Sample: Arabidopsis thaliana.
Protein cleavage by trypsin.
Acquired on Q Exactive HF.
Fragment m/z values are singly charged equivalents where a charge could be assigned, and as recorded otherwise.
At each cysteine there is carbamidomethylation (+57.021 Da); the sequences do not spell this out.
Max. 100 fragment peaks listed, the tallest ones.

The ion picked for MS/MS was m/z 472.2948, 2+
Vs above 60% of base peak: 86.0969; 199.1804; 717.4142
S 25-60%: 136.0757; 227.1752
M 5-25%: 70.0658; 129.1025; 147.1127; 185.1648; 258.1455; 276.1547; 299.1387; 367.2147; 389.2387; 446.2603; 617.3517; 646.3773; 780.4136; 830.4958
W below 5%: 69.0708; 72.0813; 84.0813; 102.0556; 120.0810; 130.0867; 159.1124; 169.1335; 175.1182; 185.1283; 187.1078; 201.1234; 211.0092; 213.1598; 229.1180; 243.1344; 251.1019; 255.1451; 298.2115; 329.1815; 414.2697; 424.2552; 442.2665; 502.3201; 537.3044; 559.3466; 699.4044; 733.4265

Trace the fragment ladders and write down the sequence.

Precursor record: m/z 472.2948 | charge 2+ | neutral mass 942.575 Da.

y-ion ladder, read starting at the C-terminus, from H2O plus a proton (19.018):
y1 147.1127: +128.0949 = K
y2 276.1547: +129.0420 = E
y3 389.2387: +113.0840 = L/I
y4 446.2603: +57.0216 = G
y5 559.3466: +113.0863 = L/I
y6 646.3773: +87.0307 = S
y7 717.4142: +71.0369 = A
y8 830.4958: +113.0816 = L/I
Subtract the last y ion from the whole peptide (MH+): 113.09 = L/I

b ladder from the N-terminus, baseline proton = 1.007:
b2 227.1752: +226.1679 = perhaps L/I + L/I
b3 298.2115: +71.0363 = A

The peptide comes out as IIASIGLEK, calculated mass 942.575 Da. The masses do not tell L from I, so that choice is not read from the ladders.

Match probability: 0.99
Fragment annotation: 147.1127 = y1 +K | 276.1547 = y2 +E | 389.2387 = y3 +L | 446.2603 = y4 +G | 559.3466 = y5 +I | 646.3773 = y6 +S | 717.4142 = y7 +A | 830.4958 = y8 +I | 227.1752 = b2 +II | 298.2115 = b3 +A | 129.1025 = y1-H2O | 130.0867 = y1-NH3 | 258.1455 = y2-H2O | 699.4044 = y7-H2O | 199.1804 = a2 | 185.1283 = internal-IA | 201.1234 = internal-SI | 243.1344 = internal-LE | 329.1815 = internal-ASIG | 84.0813 = immonium K-NH3 | 86.0969 = immonium L/I | 102.0556 = immonium E